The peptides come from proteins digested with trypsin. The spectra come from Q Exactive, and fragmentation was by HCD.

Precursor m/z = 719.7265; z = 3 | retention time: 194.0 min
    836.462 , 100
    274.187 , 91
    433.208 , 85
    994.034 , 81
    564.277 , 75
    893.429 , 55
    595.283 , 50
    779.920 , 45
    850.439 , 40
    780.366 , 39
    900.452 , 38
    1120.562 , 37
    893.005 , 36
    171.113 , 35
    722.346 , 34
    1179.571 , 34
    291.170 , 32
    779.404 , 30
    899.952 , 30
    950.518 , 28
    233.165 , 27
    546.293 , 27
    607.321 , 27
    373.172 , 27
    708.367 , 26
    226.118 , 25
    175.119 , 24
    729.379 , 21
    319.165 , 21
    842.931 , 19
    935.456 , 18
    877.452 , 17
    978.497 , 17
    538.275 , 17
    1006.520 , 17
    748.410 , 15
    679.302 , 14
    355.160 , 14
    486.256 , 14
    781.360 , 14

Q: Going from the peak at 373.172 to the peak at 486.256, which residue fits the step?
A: Spacing 113.084 -> leucine or isoleucine (L/I), residue mass 113.084.

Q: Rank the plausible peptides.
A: GISDIITRPGLVNVDFADVR
Estimated probability: 99%
Lower-ranked matches: none

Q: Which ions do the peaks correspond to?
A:
171.113: b2
175.119: y1
274.187: y2
355.160: b4-H2O
373.172: b4
433.208: VDFA internal
486.256: b5
607.321: y5
722.346: y6
779.920: y14++
836.462: y15++
893.005: y16++
935.456: y8
950.518: y17++
994.034: y18++